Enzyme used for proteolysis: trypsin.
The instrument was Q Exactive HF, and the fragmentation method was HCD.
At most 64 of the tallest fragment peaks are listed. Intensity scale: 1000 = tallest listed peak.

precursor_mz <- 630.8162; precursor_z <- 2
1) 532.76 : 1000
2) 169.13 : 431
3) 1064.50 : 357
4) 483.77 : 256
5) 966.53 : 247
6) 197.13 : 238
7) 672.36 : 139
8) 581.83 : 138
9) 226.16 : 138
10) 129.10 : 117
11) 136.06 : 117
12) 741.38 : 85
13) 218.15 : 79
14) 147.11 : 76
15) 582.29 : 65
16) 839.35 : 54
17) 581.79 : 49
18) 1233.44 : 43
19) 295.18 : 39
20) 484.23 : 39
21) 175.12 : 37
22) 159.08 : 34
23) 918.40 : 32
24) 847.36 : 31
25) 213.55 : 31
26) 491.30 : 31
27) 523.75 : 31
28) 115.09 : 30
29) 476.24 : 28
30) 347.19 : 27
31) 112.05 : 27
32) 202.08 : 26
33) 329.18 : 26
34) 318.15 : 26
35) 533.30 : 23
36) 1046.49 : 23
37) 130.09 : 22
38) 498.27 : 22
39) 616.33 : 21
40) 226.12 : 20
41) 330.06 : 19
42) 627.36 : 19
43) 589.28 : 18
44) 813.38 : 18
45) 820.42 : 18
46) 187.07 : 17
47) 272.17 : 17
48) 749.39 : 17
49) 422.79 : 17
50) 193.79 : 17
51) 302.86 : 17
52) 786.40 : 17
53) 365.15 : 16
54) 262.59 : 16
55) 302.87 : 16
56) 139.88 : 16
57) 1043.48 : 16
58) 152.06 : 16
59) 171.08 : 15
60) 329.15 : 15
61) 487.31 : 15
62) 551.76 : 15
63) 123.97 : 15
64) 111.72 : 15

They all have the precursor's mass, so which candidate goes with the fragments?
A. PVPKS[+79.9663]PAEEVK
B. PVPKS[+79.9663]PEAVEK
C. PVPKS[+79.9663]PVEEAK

(C)
Ion types: b and y; matched: 9 for A, 9 for B and 13 for C.

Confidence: 99%
Peak assignments:
532.76	y9++
169.13	a2
1064.50	y9
483.77	y9-H3PO4++
966.53	y9-H3PO4
197.13	b2
672.36	y6
581.83	parent-H3PO4++
226.16	int(PK)
129.10	y1-H2O
741.38	y7-H3PO4
218.15	y2
147.11	y1
582.29	y10++
839.35	y7
484.23	y8++
491.30	b5-H3PO4
523.75	y9-H2O++
476.24	y4
347.19	y3
329.18	y3-H2O
533.30	y10-H3PO4++
1046.49	y9-H2O
130.09	y1-NH3
589.28	b5
1043.48	b9